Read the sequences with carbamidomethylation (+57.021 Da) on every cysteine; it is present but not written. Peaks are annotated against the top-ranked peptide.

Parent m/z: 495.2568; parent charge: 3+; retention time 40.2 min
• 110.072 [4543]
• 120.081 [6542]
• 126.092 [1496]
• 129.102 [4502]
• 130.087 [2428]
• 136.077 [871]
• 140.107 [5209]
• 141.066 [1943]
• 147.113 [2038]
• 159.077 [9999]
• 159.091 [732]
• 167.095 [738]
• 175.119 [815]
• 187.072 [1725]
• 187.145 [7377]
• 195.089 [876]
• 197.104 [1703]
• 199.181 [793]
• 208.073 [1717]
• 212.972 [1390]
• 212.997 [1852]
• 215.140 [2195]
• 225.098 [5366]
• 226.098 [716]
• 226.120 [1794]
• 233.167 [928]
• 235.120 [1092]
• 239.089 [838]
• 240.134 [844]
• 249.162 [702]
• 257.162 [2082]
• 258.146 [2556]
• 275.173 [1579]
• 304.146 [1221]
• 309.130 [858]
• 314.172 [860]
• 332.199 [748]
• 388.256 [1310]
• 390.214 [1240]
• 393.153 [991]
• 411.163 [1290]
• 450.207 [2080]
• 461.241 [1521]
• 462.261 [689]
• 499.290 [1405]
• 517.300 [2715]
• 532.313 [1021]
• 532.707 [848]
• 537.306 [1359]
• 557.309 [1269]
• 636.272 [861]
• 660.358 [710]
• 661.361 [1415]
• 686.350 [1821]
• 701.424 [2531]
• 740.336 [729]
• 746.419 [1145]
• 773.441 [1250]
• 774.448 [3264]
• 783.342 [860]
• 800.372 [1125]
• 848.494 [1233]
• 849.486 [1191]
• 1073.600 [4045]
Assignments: 110.07 -> imm. H | 120.08 -> imm. F | 129.10 -> y1-H2O | 130.09 -> y1-NH3 | 147.11 -> y1 | 159.08 -> a2 | 187.07 -> b2 | 197.10 -> int SH-CO | 225.10 -> int SH | 226.12 -> int PQ | 235.12 -> int HP | 257.16 -> y2-H2O | 258.15 -> y2-NH3 | 275.17 -> y2 | 314.17 -> int K[+56.0262]E | 332.20 -> int FK[+56.0262] | 388.26 -> y3 | 393.15 -> b4-H2O | 411.16 -> b4 | 461.24 -> int FK[+56.0262]E | 499.29 -> y4-H2O | 517.30 -> y4 | 537.31 -> y8(2+) | 557.31 -> int PQFK[+56.0262] | 636.27 -> b6 | 686.35 -> int PQFK[+56.0262]E | 701.42 -> y5 | 783.34 -> b7 | 848.49 -> y6 | 1073.60 -> y8
Candidates: {"DASHPQFK[+56.0262]EIQK": "90%"}
Modifications: propionylation on K8; Formula: C66H102N18O21; Calculated mass: 1482.7467 Da; Precursor error: +1.3 ppm; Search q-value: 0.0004; Source protein: Isochorismatase domain-containing protein 2A (Isoc2a, P85094); Protein's organism: Mus musculus

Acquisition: The biological source of the sample is Mus musculus. Sample details: strain: 3T3-L1; material: differentiating adipocyte cells; extract: acetyl-lysine peptide immunoaffinity enrichment. The peptides come from proteins digested with trypsin. Analysis was carried out on Q Exactive HF.